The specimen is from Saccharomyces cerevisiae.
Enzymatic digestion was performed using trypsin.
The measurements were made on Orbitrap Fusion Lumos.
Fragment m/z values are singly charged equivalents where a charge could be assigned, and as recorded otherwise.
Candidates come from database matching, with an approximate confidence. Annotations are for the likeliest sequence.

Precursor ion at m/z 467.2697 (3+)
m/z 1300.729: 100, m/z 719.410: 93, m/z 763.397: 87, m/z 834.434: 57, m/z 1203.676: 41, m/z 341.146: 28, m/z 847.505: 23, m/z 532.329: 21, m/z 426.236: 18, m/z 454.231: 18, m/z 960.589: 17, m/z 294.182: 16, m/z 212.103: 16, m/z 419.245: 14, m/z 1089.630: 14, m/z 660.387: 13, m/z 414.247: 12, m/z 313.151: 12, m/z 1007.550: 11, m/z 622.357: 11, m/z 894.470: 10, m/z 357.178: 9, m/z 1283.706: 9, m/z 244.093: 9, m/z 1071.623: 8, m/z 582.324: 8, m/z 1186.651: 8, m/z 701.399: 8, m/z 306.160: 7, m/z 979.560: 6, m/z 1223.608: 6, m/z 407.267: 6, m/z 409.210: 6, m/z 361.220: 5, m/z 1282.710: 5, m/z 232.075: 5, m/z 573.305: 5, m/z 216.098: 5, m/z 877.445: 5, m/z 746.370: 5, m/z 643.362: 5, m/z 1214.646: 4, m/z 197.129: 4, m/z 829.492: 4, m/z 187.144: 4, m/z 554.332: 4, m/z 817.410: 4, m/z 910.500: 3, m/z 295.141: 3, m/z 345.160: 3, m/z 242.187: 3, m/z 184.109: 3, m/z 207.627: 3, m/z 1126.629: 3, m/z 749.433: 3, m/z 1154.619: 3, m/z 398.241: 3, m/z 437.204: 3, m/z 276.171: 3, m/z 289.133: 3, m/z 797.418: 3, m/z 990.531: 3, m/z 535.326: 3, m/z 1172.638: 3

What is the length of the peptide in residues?
Residues: 12.

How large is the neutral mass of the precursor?
Take the m/z, subtract 1.00728, multiply what remains by 3, and you get 1398.787 Da.

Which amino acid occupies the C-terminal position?
That is lysine (K).

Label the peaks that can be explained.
{"294.182": "y2", "407.267": "y3", "535.326": "y4", "622.357": "y5", "719.410": "y6", "847.505": "y7", "960.589": "y8", "1089.630": "y9", "1203.676": "y10", "1300.729": "y11", "197.129": "b2", "276.171": "y2-H2O", "701.399": "y6-H2O", "829.492": "y7-H2O", "1071.623": "y9-H2O", "1186.651": "y10-NH3", "1282.710": "y11-H2O", "1283.706": "y11-NH3", "184.109": "int PN-CO", "212.103": "int PN", "216.098": "int SQ", "242.187": "int LK", "244.093": "int NE", "295.141": "int PSQ-H2O", "313.151": "int PSQ", "341.146": "int PNE", "357.178": "int NEL", "426.236": "int PSQI", "454.231": "int PNEL", "573.305": "int PSQIF", "582.324": "int PNELK"}

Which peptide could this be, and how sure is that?
VPNELKPSQIFK [0.99]

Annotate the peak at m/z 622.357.
At m/z 622.357: y5, corresponding to the last 5 residues (SQIFK), charge 1+.

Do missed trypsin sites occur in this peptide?
It has none.

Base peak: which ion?
The identity of the m/z 1300.729 peak is y11: the last 11 residues (PNELKPSQIFK), charge 1+.

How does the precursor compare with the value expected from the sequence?
m/z calculated: 467.2696. Resulting error: +0.1 ppm.